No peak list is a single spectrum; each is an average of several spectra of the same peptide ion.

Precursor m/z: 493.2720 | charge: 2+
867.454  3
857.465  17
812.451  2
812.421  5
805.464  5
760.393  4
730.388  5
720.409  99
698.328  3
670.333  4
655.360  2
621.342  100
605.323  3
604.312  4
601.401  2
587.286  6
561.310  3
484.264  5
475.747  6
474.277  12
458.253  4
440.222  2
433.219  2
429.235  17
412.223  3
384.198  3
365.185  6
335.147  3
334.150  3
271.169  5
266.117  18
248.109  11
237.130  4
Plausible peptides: {"GAHVFWLR": 0.99}
Explained intensity: 85% | Cleavages seen: 5 of 7 | Order not fixed by the main ion series: G1-A2, L7-R8
Identified fragments:
867.454  3 <?>
857.465  17 <y6>
812.451  2 <?>
812.421  5 <?>
805.464  5 <?>
760.393  4 <?>
730.388  5 <?>
720.409  99 <y5>
698.328  3 <b6>
670.333  4 <a6>
655.360  2 <?>
621.342  100 <y4>
605.323  3 <y4-NH3 iso1>
604.312  4 <y4-NH3>
601.401  2 <?>
587.286  6 <?>
561.310  3 <?>
484.264  5 <parent-H2O++>
475.747  6 <?>
474.277  12 <y3>
458.253  4 <?>
440.222  2 <?>
433.219  2 <int VFW>
429.235  17 <y6++>
412.223  3 <?>
384.198  3 <int HVF>
365.185  6 <b4>
335.147  3 <?>
334.150  3 <int FW>
271.169  5 <y2-NH3>
266.117  18 <b3>
248.109  11 <b3-H2O>
237.130  4 <int HV>

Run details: The origin of the sample is Zea mays. MS/MS fragmentation: CID.